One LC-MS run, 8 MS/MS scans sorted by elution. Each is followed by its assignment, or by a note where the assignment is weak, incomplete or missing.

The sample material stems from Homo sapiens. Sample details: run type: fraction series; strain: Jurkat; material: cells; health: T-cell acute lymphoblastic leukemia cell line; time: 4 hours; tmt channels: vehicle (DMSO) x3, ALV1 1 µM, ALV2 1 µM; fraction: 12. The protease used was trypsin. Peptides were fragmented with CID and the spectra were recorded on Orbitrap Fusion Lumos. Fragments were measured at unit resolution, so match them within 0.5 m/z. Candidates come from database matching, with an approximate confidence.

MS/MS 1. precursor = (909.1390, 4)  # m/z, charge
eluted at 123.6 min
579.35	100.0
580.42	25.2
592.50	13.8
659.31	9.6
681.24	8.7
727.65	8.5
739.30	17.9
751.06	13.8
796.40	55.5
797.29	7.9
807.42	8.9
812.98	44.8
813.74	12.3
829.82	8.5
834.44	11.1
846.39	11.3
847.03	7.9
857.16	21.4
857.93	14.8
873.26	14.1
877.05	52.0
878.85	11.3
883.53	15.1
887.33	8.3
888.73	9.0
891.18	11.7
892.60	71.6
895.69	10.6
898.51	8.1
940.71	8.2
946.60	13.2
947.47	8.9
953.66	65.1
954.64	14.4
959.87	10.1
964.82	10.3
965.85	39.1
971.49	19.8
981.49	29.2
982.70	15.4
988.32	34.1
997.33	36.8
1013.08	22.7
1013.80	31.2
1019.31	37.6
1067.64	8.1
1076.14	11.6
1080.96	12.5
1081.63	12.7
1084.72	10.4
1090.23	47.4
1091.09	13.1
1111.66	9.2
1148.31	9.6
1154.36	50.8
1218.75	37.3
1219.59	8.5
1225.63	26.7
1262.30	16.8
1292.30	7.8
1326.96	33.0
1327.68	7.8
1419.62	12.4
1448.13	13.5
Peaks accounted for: 579.35 y4; 739.30 y5 +C(+57.02); 796.40 y6 +G; 981.49 y8 +GQ; 971.49 y16^2+; 1225.63 y20^2+; 592.50 b8^2+; 846.39 b12^2+; 953.66 b14^2+ +LT; 997.33 b15^2+ +S; 1090.23 b16^2+ +W; 1154.36 b17^2+ +Q; 1218.75 b18^2+ +E; 1262.30 b19^2+ +S; 1326.96 b20^2+ +E; 580.42 y4 13C; 797.29 y6 13C
Rank 1: (+229.16)-IEPC(+57.02)GHLM(+15.99)C(+57.02)TSC(+57.02)LTSWQESEGQGC(+57.02)PFC(+57.02)R via the M+1 peak - 0.70 or (+229.16)-IEPC(+57.02)GHLM(+15.99)C(+57.02)TSC(+57.02)LTSWQ(+0.98)ESEGQGC(+57.02)PFC(+57.02)R - 0.10 or (+229.16)-IEPC(+57.02)GHLM(+15.99)C(+57.02)TSC(+57.02)LTSWQESEGQ(+0.98)GC(+57.02)PFC(+57.02)R - 0.05 or something unlisted - 0.15

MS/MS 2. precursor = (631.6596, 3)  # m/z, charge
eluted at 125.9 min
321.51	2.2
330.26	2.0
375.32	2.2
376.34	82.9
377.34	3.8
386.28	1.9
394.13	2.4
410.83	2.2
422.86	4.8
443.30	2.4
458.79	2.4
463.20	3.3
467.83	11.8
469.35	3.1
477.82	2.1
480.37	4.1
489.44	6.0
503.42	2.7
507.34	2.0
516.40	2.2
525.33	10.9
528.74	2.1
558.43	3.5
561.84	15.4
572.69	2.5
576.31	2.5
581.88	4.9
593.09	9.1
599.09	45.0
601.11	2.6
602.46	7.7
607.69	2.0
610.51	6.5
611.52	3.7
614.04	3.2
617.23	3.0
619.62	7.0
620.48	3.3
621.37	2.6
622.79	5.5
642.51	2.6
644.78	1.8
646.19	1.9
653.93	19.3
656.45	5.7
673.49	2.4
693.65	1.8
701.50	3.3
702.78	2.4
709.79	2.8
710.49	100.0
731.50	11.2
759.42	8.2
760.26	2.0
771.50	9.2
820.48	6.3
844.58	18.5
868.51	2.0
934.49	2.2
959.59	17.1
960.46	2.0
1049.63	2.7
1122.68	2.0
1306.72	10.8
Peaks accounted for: 376.34 y1 +K(+229.16); 489.44 y2 +L; 656.45 y3 +S(+79.97); 771.50 y4 +D; 934.49 y5 +Y; 467.83 y5^2+; 1049.63 y6 +D; 525.33 y6^2+; 581.88 y7^2+ +I; 503.42 b3 +(+229.16)-TTA; 602.46 b4 +V; 731.50 b5 +E; 844.58 b6 +I; 422.86 b6^2+; 959.59 b7 +D; 480.37 b7^2+; 1122.68 b8 +Y; 561.84 b8^2+; 759.42 b11^2+ +DS(+79.97)L; 558.43 y3-H3PO4; 673.49 y4-H3PO4; 1306.72 b10-H3PO4; 653.93 b10-H3PO4^2+; 710.49 b11-H3PO4^2+; 599.09 parent-H3PO4^3+; 377.34 y1 13C; 960.46 b7 13C
Rank 1: (+229.16)-TTAVEIDYDS(+79.97)LK(+229.16) - 0.95

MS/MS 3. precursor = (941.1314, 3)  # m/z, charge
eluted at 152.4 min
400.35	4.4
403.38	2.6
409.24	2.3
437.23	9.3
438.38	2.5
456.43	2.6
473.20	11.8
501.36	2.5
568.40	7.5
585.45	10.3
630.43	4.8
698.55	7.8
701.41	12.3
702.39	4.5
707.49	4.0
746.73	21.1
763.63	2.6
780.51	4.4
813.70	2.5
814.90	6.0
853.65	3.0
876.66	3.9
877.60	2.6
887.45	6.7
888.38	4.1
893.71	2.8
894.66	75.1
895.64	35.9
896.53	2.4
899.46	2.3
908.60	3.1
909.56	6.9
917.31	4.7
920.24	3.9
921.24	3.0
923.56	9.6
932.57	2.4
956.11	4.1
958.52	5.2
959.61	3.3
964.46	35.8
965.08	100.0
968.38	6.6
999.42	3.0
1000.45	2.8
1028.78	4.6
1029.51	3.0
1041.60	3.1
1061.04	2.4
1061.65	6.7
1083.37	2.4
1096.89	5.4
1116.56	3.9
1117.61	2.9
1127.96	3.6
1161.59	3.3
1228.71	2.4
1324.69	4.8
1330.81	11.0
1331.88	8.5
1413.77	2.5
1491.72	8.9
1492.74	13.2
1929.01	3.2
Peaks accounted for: 501.36 y3 +YYR; 630.43 y4 +E; 701.41 y5 +A; 887.45 y6 +W; 958.52 y7 +A; 1029.51 y8 +A; 1116.56 y9 +S; 1491.72 y12 +PDY; 746.73 y12^2+; 964.46 y17^2+; 1028.78 y19^2+ +GA; 400.35 b2 +(+229.16)-AV; 568.40 b4 +PA; 894.66 b8; 1330.81 b13; 853.65 b16^2+ +PDY; 932.57 b18^2+ +SA; 1061.04 b20^2+ +AW; 876.66 b8-H2O; 923.56 b18-H2O^2+; 702.39 y5 13C; 877.60 b8-H2O 13C; 888.38 y6 13C; 895.64 b8 13C; 959.61 y7 13C; 1117.61 y9 13C; 1331.88 b13 13C
Rank 1: (+229.16)-AVPAPTGAPPGGQPDYSAAWAEYYR - 0.99

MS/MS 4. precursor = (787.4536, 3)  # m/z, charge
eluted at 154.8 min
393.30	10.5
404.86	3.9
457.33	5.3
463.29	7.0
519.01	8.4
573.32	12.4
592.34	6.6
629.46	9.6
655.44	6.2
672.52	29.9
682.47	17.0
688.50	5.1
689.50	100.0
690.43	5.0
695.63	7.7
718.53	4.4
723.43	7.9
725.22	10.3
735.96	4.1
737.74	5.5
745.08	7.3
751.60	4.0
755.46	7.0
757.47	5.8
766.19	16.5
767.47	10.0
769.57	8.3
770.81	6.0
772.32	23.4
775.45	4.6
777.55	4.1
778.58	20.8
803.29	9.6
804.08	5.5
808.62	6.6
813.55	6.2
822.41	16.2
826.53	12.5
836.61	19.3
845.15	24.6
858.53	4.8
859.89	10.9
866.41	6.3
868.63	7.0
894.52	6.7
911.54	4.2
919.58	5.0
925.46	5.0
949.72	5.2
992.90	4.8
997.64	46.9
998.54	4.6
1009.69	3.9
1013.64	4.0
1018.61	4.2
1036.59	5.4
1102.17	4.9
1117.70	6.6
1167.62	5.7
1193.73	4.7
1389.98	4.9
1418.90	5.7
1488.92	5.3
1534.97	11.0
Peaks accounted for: 592.34 y3 +ESK(+229.16); 689.50 y4 +P; 826.53 y5 +H; 925.46 y6 +V; 1167.62 y8 +LT(+27.99); 682.47 y10^2+ +PV; 845.15 y13^2+ +PVE; 894.52 y14^2+ +V; 1009.69 y16^2+ +TE; 573.32 b3 +(+229.16)-LTE; 672.52 b4 +V; 769.57 b5 +P; 868.63 b6 +V; 997.64 b7 +E; 1193.73 b9 +PV; 718.53 b11^2+ +LT(+27.99); 1534.97 b12 +V; 836.61 b13^2+ +H; 949.72 b15^2+ +PE; 808.62 y5-H2O; 1036.59 y7-H2O; 751.60 b5-H2O; 690.43 y4 13C; 998.54 b7 13C
Rank 1: (+229.16)-LTEVPVEPVLT(+27.99)VHPESK(+229.16) - 0.90

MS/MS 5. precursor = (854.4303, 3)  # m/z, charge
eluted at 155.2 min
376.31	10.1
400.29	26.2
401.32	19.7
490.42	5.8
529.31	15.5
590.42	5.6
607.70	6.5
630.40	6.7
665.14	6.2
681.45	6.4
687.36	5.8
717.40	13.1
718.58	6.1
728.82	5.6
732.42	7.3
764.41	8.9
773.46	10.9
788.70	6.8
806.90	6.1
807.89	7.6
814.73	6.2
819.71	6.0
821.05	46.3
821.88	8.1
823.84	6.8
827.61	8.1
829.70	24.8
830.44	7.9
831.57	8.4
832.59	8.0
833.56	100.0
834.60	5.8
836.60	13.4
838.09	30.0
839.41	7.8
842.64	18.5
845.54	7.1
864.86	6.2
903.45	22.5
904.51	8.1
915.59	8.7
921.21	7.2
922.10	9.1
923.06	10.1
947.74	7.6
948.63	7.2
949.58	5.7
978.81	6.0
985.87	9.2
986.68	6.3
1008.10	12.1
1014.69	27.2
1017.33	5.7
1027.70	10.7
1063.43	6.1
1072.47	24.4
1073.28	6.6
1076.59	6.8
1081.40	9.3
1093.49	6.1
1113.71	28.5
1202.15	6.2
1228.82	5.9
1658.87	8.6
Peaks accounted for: 400.29 y3 +PQR; 529.31 y4 +Q(+0.98); 630.40 y5 +T; 717.40 y6 +S; 903.45 y8 +GE; 823.84 y15^2+; 687.36 b4; 915.59 b6 +DL; 1014.69 b7 +V; 1113.71 b8 +V; 1228.82 b9 +D; 773.46 b12^2+ +TDT; 1658.87 b13 +L; 923.06 b15^2+ +GE; 1081.40 b18^2+ +STQ(+0.98); 764.41 b12-H2O^2+; 821.05 b13-H2O^2+; 1008.10 b17-H2O^2+; 718.58 y6 13C; 904.51 y8 13C
Rank 1: (+229.16)-ENLTDLVVDTDTLGESTQ(+0.98)PQR - 0.70 or (+229.16)-ENLTDLVVDTDTLGESTQPQ(+0.98)R - 0.25
Positional isomers that this scan does not fully resolve.

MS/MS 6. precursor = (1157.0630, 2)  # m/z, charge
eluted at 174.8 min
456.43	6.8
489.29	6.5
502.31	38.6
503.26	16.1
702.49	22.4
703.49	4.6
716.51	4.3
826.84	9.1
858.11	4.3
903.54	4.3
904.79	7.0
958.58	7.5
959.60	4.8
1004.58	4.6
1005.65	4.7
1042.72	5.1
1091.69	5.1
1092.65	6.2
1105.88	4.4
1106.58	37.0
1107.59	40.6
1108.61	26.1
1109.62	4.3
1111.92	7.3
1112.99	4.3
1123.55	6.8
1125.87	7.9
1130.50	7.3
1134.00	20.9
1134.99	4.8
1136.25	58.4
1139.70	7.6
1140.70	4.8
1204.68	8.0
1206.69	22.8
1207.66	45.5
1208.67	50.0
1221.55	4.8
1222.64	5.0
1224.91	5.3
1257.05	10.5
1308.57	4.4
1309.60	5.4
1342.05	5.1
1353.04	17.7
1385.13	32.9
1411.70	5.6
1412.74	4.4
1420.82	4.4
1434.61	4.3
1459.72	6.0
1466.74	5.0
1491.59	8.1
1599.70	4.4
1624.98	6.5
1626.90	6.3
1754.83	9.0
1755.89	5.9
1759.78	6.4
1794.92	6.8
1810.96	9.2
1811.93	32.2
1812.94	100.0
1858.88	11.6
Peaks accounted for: no ion series assigned
Rank 1: not identified

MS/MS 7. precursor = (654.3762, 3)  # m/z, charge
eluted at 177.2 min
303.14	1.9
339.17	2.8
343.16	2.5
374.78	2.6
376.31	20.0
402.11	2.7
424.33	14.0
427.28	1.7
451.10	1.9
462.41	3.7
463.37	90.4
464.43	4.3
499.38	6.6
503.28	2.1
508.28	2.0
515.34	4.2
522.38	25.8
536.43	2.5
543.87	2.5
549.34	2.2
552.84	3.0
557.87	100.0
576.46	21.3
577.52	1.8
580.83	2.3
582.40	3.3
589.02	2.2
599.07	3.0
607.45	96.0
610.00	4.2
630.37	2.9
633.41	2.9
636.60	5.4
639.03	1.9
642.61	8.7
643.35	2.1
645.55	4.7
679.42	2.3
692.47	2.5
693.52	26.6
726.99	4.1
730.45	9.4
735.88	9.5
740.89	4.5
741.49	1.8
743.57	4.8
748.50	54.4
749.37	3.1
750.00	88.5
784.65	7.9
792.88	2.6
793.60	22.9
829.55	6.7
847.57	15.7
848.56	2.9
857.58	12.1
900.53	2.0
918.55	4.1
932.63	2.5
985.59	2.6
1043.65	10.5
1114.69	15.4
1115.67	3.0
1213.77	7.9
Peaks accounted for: 376.31 y1 +K(+229.16); 463.37 y2 +S; 576.46 y3 +I; 633.41 y4 +G; 748.50 y5 +N(+0.98); 374.78 y5^2+; 847.57 y6 +V; 424.33 y6^2+; 918.55 y7 +A; 552.84 y8^2+ +W; 610.00 y9^2+ +N; 515.34 b3 +(+229.16)-LTA; 630.37 b4 +D; 743.57 b5 +I; 857.58 b6 +N; 1043.65 b7 +W; 522.38 b7^2+; 1114.69 b8 +A; 557.87 b8^2+; 1213.77 b9 +V; 607.45 b9^2+; 693.52 b11^2+ +N(+0.98)G; 750.00 b12^2+ +I; 793.60 b13^2+ +S; 730.45 y5-H2O; 464.43 y2 13C; 577.52 y3 13C; 749.37 y5 13C; 848.56 y6 13C; 1115.67 b8 13C
Rank 1: (+229.16)-LTADINWAVN(+0.98)GISK(+229.16) - 0.99

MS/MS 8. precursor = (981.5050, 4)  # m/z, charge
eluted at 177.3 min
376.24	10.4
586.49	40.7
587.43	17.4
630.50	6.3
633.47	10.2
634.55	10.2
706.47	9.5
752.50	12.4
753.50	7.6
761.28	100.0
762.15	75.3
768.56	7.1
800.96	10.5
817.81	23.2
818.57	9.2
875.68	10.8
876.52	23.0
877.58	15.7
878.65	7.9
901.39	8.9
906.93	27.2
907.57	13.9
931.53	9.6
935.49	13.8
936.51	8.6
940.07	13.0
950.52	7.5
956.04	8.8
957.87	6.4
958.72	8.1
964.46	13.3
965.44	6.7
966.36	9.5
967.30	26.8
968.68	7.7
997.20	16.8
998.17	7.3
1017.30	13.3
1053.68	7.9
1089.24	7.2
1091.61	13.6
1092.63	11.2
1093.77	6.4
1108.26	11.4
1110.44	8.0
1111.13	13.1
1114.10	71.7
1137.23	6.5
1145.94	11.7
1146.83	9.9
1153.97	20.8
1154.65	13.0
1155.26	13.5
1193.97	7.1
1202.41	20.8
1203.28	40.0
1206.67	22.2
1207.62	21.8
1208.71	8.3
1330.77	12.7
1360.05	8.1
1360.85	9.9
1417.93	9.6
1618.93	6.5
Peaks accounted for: 376.24 y1 +K(+229.16); 586.49 y3 +PI; 950.52 y6 +HQV; 761.28 y11^2+; 817.81 y12^2+ +L; 1153.97 y18^2+; 706.47 b4; 876.52 b6 +GL; 1091.61 b8 +SQ; 1206.67 b9 +D; 1417.93 b11 +PN; 966.36 b16^2+; 1145.94 b19^2+ +DQD; 1202.41 b20^2+ +L; 935.49 a7; 587.43 y3 13C; 877.58 b6 13C; 1092.63 b8 13C
Rank 1: (+229.16)-GQYQGLSQDPNSLSNLDQDLPNN(+0.98)MIHQVPIK(+229.16) - 0.40 or (+229.16)-GQYQGLSQDPNSLSNLDQDLPN(+0.98)NMIHQVPIK(+229.16) - 0.30 or something unlisted - 0.30
Positional isomers that this scan does not fully resolve.